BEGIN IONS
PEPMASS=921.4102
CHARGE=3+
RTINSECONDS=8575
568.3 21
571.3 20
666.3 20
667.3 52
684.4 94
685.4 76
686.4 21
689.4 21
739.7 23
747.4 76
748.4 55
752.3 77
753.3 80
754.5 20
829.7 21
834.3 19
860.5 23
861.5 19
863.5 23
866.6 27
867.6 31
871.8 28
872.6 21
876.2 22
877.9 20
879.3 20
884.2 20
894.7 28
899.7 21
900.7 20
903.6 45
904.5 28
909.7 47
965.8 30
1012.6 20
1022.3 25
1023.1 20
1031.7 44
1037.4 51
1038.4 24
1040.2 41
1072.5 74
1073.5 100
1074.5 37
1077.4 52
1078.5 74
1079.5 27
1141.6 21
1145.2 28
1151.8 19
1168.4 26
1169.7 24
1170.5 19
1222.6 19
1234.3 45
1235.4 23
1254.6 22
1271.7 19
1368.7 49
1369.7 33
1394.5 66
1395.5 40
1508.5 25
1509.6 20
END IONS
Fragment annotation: 879.3 -> y7, 1037.4 -> y9 +GT, 1168.4 -> y10 +M, 1394.5 -> y12 +PE, 1508.5 -> y13 +N, 684.4 -> b8, 1012.6 -> b11 +SLQ, 1141.6 -> b12 +E, 1254.6 -> b13 +L, 1368.7 -> b14 +N, 863.5 -> b17^2 +PEM, 1222.6 -> b24^2, 568.3 -> b7-NH3, 666.3 -> b8-H2O, 753.3 -> b9-H2O, 754.5 -> b9-H2O+i, 1038.4 -> y9+i, 1369.7 -> b14+i, 1395.5 -> y12+i, 1509.6 -> y13+i
Candidate: SGVNVAGVSLQELNPEMGTDNDSENW, 90%
Modified residues: none | Chemical formula: C114H176N32O46S | Calculated mass: 2761.2137 Da | Intensity explained: 31% | Bond coverage: 9 of 25 | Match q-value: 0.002 | Source protein: L-lactate dehydrogenase B chain (LDHB, P07195) | Position in protein: 203-228 | Observed mass: 2761.209 Da

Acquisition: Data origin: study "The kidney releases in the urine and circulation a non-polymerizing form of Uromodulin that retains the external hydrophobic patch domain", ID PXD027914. Source organism: Homo sapiens. The sample: method: Orbitrap Fusion Lumos, chymotrypsin digest, CID. For digestion, chymotrypsin was used. Fragmentation was carried out by CID. Low-resolution MS/MS; allow 0.5 m/z on fragment masses.